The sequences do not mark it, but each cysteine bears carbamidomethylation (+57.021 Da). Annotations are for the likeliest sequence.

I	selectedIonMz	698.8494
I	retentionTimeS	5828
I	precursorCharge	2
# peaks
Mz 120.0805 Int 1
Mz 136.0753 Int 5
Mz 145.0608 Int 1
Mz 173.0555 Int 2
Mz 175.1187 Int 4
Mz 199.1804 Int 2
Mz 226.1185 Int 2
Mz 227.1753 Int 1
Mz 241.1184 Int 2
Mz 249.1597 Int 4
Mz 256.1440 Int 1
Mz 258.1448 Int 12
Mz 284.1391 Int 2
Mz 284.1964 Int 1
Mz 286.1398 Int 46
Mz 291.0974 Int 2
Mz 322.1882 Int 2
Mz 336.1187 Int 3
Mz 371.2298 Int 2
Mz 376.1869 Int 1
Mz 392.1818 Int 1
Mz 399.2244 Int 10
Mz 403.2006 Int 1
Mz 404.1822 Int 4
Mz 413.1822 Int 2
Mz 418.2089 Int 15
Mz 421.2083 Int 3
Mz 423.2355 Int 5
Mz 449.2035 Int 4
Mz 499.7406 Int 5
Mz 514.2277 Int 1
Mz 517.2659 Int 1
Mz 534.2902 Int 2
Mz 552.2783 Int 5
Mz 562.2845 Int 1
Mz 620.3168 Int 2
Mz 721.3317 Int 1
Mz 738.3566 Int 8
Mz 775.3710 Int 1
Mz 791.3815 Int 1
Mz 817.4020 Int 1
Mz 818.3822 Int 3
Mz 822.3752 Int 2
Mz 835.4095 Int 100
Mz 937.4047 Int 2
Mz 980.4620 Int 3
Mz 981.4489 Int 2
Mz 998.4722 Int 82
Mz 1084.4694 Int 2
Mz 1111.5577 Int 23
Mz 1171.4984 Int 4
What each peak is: 175.1187 -> y1 | 322.1882 -> y2 | 423.2355 -> y3 | 552.2783 -> y4 | 738.3566 -> y5 | 835.4095 -> y6 | 418.2089 -> y6^2 | 998.4722 -> y7 | 499.7406 -> y7^2 | 1111.5577 -> y8 | 173.0555 -> b2 | 286.1398 -> b3 | 399.2244 -> b4 | 562.2845 -> b5 | 721.3317 -> y5-17 | 817.4020 -> y6-18 | 818.3822 -> y6-17 | 980.4620 -> y7-18 | 981.4489 -> y7-17 | 145.0608 -> a2 | 258.1448 -> a3 | 371.2298 -> a4 | 534.2902 -> a5 | 199.1804 -> internal-LI-28 | 227.1753 -> internal-LI | 256.1440 -> internal-PW-28 | 284.1391 -> internal-PW | 284.1964 -> internal-GLI | 413.1822 -> internal-PWE | 514.2277 -> internal-PWET | 120.0805 -> F immonium | 136.0753 -> Y immonium
Best hit: DGLIYPWETFR (confident, 99%)
Mods: none | Molecular formula: C67H93N15O18 | Calculated mass: 1395.6823 Da | Error: +1.4 ppm | Share of listed intensity explained: 90% | Bond coverage: 9 of 10 | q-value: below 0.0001 | Precursor neutral mass: 1395.684 Da

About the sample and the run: Organism: Lathyrus oleraceus. Experimental condition: material: chloroplast membrane fraction; extract: sucrose gradient membrane fraction, in-gel tryptic digest. Protein cleavage by trypsin. MS instrument: Orbitrap Eclipse.